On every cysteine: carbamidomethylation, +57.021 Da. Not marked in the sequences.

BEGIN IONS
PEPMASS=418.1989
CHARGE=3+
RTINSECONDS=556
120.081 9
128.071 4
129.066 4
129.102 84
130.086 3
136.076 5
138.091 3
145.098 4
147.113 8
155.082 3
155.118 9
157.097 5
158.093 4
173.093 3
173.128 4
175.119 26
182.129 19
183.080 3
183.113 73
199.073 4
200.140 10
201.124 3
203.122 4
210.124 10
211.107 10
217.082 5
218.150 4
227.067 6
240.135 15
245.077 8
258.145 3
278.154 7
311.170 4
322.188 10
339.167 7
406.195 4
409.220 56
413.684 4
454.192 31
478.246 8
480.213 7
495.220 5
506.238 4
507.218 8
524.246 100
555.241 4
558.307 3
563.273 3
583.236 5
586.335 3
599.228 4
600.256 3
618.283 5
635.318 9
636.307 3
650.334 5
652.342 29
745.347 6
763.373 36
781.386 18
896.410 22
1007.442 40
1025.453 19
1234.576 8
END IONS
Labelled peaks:
y1 +R	175.119
y2 +F	322.188
y3 +S	409.220
y4 +N[Deamidated]	524.246
y5 +K	652.342
y6 +E	781.386
y7 +D	896.410
y8 +E	1025.453
y1-NH3	158.093
y4-H2O	506.238
y4-NH3	507.218
y5-NH3	635.318
y6-H2O	763.373
y8-H2O	1007.442
b2-H2O	210.124
b2-NH3	211.107
b3-H2O	339.167
b4-H2O	454.192
b5-H2O	583.236
b7-H2O²⁺	413.684
a2	200.140
ED-CO internal	217.082
ED-H2O internal	227.067
EK-H2O internal	240.135
ED internal	245.077
EK internal	258.145
imm. F	120.081
Possible identities: {"QVEDEKN[Deamidated]SFR": "very high, 99%"}
Modifications: deamidation on N7
Theoretical neutral mass: 1251.5731 Da
Error: +1.4 ppm
Share of listed intensity explained: 60%
Bond coverage: 8 of 9
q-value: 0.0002
Protein match: Myosin-9 (MYH9, P35579)
Position in protein: 1333-1342
Order taken from the database: Q1-V2

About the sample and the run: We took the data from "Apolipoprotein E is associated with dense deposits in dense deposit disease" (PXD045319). The sample comes from Homo sapiens. Sample details: material: laser-microdissected glomeruli (FFPE kidney biopsy). Proteins were proteolysed with trypsin.